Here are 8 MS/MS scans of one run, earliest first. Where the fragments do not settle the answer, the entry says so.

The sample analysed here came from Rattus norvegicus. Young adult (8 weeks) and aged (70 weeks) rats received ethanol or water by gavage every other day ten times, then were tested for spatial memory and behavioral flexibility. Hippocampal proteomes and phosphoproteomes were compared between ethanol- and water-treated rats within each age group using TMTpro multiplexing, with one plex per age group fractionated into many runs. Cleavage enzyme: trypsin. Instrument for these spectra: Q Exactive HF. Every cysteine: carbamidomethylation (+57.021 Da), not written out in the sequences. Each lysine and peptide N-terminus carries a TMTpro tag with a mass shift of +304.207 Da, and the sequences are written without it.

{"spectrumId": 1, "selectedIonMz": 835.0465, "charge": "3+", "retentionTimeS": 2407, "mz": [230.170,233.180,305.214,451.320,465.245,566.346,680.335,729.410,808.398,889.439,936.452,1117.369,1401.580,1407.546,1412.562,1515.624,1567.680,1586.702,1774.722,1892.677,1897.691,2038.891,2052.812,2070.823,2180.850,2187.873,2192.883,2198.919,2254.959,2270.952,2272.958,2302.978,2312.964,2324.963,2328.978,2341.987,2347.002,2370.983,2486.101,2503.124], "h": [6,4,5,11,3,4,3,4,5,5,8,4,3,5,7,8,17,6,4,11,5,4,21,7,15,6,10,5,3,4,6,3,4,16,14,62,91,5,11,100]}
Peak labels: none
Ranking: none found

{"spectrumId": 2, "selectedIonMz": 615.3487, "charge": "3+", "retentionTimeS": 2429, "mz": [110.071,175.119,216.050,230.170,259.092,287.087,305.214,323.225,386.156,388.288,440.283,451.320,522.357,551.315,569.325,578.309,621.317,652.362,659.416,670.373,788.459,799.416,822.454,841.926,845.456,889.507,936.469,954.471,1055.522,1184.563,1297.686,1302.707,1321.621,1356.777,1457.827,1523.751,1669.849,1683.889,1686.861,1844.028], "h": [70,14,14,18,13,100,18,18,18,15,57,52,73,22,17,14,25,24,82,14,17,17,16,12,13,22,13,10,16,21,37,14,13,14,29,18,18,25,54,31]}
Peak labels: none
Ranking: no peptide assigned

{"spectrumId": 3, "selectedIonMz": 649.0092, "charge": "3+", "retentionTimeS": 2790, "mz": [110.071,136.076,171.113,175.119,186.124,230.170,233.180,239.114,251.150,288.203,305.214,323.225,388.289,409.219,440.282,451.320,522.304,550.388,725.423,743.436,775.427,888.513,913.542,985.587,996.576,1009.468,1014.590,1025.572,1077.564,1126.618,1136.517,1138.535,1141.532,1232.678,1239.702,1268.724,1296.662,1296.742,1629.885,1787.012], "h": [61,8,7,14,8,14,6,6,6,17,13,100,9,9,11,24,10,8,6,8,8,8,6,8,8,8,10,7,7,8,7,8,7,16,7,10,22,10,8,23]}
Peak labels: none
Ranking: unknown

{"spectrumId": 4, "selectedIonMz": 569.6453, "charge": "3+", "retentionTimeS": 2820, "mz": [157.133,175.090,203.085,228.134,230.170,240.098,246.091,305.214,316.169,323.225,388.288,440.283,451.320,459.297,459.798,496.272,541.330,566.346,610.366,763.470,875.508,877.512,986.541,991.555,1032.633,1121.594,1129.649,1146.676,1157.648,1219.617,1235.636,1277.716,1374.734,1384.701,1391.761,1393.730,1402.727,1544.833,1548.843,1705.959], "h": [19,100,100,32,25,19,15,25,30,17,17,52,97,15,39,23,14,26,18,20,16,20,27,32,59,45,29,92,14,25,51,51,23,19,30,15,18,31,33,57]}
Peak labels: none
Ranking: none found

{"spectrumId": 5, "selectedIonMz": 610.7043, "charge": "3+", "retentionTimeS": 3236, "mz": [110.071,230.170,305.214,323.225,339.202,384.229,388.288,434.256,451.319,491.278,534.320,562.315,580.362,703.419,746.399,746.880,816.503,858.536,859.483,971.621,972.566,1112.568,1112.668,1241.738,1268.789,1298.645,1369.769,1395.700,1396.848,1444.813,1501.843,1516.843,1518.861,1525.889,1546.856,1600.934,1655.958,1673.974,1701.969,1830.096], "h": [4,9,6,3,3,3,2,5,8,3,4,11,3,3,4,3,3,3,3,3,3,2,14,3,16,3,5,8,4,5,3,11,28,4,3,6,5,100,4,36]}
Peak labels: tag ion = 305.214; b1 = 434.256; a2 = 534.320; b2 = 562.315; y10 = 1268.789; y11 = 1396.848; p = 1830.096
Ranking:
#1 EQRLRLLTNNIR 55%
#2 EQQKQEK 5%

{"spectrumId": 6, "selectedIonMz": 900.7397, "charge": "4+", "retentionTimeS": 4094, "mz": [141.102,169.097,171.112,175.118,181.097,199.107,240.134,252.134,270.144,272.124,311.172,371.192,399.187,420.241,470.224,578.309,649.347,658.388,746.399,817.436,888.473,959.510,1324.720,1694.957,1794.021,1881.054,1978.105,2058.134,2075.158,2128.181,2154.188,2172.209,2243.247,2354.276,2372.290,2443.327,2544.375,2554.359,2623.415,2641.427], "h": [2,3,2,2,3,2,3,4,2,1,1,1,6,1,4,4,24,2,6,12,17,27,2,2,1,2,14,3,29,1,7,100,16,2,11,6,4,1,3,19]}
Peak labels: y1 = 175.118; y7-18^2 = 420.241; y19 = 2243.247; y20-18 = 2354.276; y20 = 2372.290; y21 = 2443.327; b22 = 2544.375
Ranking:
#1 ASAAEPPGTAAEYLQELTRIVAAQQELLAQR 60%

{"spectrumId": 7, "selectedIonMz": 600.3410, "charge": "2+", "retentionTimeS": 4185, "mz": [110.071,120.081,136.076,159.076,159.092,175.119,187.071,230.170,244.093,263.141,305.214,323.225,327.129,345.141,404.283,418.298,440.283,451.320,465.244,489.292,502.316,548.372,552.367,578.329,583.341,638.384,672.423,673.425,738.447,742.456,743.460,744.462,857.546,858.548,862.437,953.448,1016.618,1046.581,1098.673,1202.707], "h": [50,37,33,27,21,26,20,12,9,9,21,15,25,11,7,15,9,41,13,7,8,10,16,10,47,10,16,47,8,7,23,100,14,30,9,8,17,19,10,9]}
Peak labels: none
Ranking: no confident match

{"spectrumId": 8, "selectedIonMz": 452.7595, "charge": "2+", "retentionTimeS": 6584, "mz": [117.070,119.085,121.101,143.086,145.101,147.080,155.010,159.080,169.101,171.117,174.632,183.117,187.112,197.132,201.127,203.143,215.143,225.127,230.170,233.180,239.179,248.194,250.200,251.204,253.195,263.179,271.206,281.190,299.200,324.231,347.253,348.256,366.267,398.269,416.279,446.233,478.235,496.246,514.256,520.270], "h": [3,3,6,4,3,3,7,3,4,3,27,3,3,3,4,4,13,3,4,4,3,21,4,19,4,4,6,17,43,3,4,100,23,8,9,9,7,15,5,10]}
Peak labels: none
Ranking: no peptide assigned